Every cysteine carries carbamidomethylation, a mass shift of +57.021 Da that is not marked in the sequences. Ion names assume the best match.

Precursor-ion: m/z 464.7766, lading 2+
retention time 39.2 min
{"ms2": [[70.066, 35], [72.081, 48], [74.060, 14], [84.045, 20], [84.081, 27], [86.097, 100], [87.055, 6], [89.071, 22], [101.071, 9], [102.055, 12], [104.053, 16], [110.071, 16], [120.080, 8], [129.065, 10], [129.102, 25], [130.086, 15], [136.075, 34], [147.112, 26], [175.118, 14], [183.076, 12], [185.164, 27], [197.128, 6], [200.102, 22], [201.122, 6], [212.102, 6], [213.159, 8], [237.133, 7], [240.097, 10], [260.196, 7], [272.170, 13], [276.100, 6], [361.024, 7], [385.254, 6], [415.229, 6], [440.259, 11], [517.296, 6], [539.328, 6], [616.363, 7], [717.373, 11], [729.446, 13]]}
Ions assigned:
147.112: y1+ +K
260.196: y2+ +L
517.296: y4+ +EQ
616.363: y5+ +V
729.446: y6+ +L
200.102: b2+ +AQ
129.102: y1-H2O+
130.086: y1-NH3+
183.076: b2-NH3+
72.081: immonium V
84.045: immonium E-H2O
84.081: immonium K-NH3
86.097: immonium L/I
101.071: immonium Q
102.055: immonium E
Suggested sequence: AQLVEQLK
Estimated probability: 99%
Molecular formula: C41H73N11O13 | Calculated monoisotopic mass: 927.5389 Da | Mass error: -0.3 ppm | Explained intensity: 53% | Bonds covered: 5 of 7 | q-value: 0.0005 | Protein match: SLIT-ROBO Rho GTPase-activating protein 2 (SRGAP2C, A0A671UXZ9) | Position in protein: 26-33 | Observed mass: 927.539 Da

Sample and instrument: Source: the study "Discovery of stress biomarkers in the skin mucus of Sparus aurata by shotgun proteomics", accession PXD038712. The sample derives from Sparus aurata. Conditions of this sample: material: skin mucus; treatment: hypoxia. Digestion protease: trypsin. Data were collected on Q Exactive.